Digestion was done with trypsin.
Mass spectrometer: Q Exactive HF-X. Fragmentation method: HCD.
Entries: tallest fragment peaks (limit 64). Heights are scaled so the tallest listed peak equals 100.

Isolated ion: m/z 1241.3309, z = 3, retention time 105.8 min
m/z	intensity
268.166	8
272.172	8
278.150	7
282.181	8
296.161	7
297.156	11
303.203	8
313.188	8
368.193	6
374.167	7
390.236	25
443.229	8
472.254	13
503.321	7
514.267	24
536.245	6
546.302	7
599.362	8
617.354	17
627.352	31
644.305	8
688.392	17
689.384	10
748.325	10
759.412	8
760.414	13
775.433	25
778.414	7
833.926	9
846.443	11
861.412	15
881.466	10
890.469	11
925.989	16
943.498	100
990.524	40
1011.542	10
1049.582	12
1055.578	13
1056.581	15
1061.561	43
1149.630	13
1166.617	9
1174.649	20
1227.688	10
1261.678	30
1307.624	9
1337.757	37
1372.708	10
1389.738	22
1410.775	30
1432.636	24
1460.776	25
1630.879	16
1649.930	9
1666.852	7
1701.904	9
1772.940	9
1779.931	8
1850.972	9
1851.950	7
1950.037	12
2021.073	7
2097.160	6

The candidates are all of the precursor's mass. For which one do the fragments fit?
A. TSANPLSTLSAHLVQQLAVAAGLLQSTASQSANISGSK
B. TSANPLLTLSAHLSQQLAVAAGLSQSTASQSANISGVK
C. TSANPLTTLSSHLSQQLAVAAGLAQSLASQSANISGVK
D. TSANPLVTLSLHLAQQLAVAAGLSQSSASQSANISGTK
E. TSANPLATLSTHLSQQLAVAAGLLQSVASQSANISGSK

Chosen: C (TSANPLTTLSSHLSQQLAVAAGLAQSLASQSANISGVK). Series b and y, matched ions: 2 for A, 10 for B, 22 for C, 1 for D and 1 for E.

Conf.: 99%
Matched peaks: [(303.203, "y3"), (313.188, "QLA internal"), (374.167, "b4"), (390.236, "y4"), (503.321, "y5"), (775.433, "y8"), (833.926, "b16++"), (890.469, "b17++"), (925.989, "b18++"), (990.524, "y10"), (1061.561, "y11"), (1174.649, "y12"), (1261.678, "y13"), (1372.708, "y14-NH3"), (1389.738, "y14"), (1460.776, "y15"), (1630.879, "y17"), (1666.852, "b16"), (1701.904, "y18"), (1772.940, "y19"), (1779.931, "b17"), (1850.972, "b18"), (1950.037, "b19"), (2021.073, "b20")]